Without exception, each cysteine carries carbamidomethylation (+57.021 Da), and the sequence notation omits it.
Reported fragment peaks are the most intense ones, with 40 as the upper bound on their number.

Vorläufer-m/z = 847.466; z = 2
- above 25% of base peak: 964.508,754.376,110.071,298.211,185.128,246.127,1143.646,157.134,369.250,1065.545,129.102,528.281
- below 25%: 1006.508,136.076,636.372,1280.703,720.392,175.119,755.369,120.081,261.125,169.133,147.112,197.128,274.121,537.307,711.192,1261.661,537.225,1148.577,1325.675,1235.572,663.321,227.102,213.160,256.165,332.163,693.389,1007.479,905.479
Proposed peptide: AILALM[+15.9949]TPLPEFYAK (confident, 99%)
Modifications: oxidation on M6
Elemental formula: C81H128N16O21S
Monoisotopic mass: 1692.9161 Da
Explained intensity: 54%
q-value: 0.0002
Protein match: Annexin (LOC409533, A0A7M7TFN0)
Organism: Apis mellifera
Observed mass: 1692.917 Da
Peaks accounted for: imm. F = 120.081; y1-H2O = 129.102; imm. Y = 136.076; y1 = 147.112; a2 = 157.134; b2 = 185.128; int(PE) = 227.102; int(LM[+15.9949]) = 261.125; b3 = 298.211; int(ALM[+15.9949]) = 332.163; b4 = 369.250; y4 = 528.281; y6 = 754.376; y8 = 964.508; y11 = 1325.675

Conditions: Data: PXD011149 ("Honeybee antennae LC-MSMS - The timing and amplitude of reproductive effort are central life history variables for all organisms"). Material from Apis mellifera was analysed. Cleaved with trypsin. The spectra were recorded on Q Exactive.